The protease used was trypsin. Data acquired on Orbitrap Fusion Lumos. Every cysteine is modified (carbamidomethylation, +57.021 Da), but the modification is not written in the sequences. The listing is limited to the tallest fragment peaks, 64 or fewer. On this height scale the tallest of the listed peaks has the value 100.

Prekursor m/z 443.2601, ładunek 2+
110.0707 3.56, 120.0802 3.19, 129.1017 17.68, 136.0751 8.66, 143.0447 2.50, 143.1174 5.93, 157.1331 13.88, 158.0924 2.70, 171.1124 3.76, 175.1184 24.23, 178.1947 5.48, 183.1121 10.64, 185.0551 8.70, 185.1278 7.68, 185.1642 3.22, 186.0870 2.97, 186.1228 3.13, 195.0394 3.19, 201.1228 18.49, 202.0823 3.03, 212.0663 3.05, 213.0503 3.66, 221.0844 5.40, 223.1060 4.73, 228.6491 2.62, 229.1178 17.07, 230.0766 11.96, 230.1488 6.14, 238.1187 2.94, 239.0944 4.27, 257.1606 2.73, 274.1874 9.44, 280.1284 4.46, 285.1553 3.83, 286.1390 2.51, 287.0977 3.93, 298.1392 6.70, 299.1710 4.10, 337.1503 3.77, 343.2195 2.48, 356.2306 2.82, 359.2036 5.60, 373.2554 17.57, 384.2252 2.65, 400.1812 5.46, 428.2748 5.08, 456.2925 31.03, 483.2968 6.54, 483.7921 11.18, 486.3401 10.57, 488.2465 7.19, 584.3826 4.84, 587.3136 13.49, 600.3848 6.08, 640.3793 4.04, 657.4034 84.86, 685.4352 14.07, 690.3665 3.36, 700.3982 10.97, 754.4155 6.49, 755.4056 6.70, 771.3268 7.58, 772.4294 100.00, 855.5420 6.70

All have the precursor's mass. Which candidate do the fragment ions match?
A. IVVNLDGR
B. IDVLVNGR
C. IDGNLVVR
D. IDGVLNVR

Candidate C, IDGNLVVR. Counting the matched b and y ions gives 2 for A, 4 for B, 10 for C and 7 for D.

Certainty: 99%
Fragment assignments:
* 175.12 = y1
* 274.19 = y2
* 373.26 = y3
* 486.34 = y4
* 600.38 = y5
* 657.40 = y6
* 772.43 = y7
* 229.12 = b2
* 286.14 = b3
* 400.18 = b4
* 158.09 = y1-NH3
* 257.16 = y2-NH3
* 356.23 = y3-NH3
* 640.38 = y6-NH3
* 754.42 = y7-H2O
* 755.41 = y7-NH3
* 201.12 = a2
* 285.16 = internal GNL
* 287.10 = internal DGN
* 384.23 = internal GNLV